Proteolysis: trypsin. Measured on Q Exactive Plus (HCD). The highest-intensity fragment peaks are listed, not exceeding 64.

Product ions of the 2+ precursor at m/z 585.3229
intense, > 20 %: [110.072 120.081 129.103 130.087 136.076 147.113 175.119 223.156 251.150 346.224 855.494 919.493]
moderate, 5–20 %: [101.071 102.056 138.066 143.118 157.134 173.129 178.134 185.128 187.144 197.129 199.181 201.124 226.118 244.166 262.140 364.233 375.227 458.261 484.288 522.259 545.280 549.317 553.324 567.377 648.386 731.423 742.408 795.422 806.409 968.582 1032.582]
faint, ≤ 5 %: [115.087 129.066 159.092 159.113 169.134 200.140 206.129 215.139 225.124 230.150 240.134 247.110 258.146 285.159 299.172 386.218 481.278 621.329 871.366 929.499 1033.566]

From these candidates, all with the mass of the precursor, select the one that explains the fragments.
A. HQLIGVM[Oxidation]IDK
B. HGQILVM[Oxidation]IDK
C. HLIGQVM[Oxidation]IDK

HLIGQVM[Oxidation]IDK, listed as C. b and y ions with a match: 9 for A, 9 for B and 13 for C.

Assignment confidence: 0.99
Peak labels: imm(Q) 101.071, imm(H) 110.072, y1-H2O 129.103, y1-NH3 130.087, y1 147.113, a2 223.156, int. VM[Oxidation] 247.110, b2 251.150, y2 262.140, int. GQV 285.159, int. IGQ 299.172, b3-H2O 346.224, b3 364.233, y3 375.227, y4-CH4SO 458.261, y4 522.259, b5 549.317, prec-CH4SO(2+) 553.324, y5 621.329, b6 648.386, b7-CH4SO 731.423, y7-CH4SO 742.408, b7 795.422, y7 806.409, y8-CH4SO 855.494, y8 919.493, y9-CH4SO 968.582, y9 1032.582